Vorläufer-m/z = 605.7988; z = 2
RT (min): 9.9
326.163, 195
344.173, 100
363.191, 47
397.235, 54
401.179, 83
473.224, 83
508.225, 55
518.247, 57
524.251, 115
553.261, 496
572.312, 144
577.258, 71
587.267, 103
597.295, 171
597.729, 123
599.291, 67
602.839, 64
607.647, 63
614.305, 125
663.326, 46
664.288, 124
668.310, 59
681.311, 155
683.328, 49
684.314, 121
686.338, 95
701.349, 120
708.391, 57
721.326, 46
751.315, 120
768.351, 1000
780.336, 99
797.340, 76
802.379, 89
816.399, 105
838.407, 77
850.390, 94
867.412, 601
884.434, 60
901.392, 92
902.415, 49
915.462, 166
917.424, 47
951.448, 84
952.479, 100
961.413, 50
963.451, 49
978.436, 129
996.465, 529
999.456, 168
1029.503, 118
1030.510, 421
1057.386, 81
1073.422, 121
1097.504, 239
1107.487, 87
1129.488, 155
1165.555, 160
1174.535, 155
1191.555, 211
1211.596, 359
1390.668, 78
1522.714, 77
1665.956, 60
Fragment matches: [(326.16, "b3-H2O"), (344.17, "b3"), (473.22, "int(SQKE)"), (553.26, "y4"), (597.30, "prec-NH3++"), (663.33, "y5-H2O"), (664.29, "y5-NH3"), (681.31, "y5"), (751.32, "y6-NH3"), (768.35, "y6"), (850.39, "y7-NH3"), (867.41, "y7"), (915.46, "b8"), (978.44, "y8-H2O"), (996.47, "y8"), (1029.50, "b9"), (1097.50, "y9")]
Suggested sequence: LTEVSQKENY
Confidence: firm, 99%
Not ruled out: none found
Modifications: none; Monoisotopic mass: 1209.5877 Da; Matched intensity: 47%; Backbone bonds with an ion: 8 of 9; Observed mass: 1209.583 Da; Order not shown by the fragments: K7-E8

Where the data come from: Species: Homo sapiens. Conditions of this sample: material: pleural effusion cells; clinical group: epithelioid malignant pleural mesothelioma; extract: HLA class I peptides (W6/32 immunoprecipitation). The analysis was done without digesting the sample with a protease. Instrument of acquisition: Bruker Daltonics timsTOF series.